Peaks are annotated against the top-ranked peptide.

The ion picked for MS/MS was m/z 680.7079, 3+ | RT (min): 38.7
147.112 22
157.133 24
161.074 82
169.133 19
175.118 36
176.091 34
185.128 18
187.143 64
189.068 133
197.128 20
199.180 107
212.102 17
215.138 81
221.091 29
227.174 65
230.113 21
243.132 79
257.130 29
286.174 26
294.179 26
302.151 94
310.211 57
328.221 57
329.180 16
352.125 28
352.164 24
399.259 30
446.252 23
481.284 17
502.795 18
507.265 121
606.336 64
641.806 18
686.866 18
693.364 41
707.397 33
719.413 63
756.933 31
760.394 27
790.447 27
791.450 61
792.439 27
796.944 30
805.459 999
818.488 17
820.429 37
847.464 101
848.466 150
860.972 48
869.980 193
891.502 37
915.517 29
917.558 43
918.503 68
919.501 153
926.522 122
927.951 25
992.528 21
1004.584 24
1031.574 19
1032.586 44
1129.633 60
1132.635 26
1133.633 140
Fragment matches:
ion	m/z
a2	161.07
internal-PV-CO	169.13
y1	175.12
b2	189.07
internal-PV	197.13
internal-LE-CO	215.14
internal-LE	243.13
b3	302.15
internal-PVQR	481.28
y5	507.27
y6	606.34
internal-PVQRPD	693.36
y13^2	707.40
y7	719.41
y14^2	756.93
y15-NH3^2	796.94
y15^2	805.46
y8	818.49
y16-H2O^2	860.97
y16^2	869.98
y9	917.56
y17^2	926.52
y10	1032.59
y11	1129.63
Top hit: GMLEPVQRPDVVLVGAGFR (99%)
Modified residues: none
Elemental formula: C91H150N26O25S
Mass error: +1.6 ppm
Matched intensity: 59%
Neutral mass: 2039.102 Da
Residues whose order the peaks leave open: G1-M2, Q7-R8, G15-F18
Probable co-eluting peptide: IITLAGPTNAIFK [z=2] - y1 147.11, b2 227.17, y2 294.18, b3 328.22, y7 790.45, y8 847.46, y9 918.50, y11 1132.64

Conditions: Species of origin: Canis lupus lupus. Experimental condition: material: periodontal ligament stem cells. Proteolytic enzyme: trypsin. Measured on Q Exactive.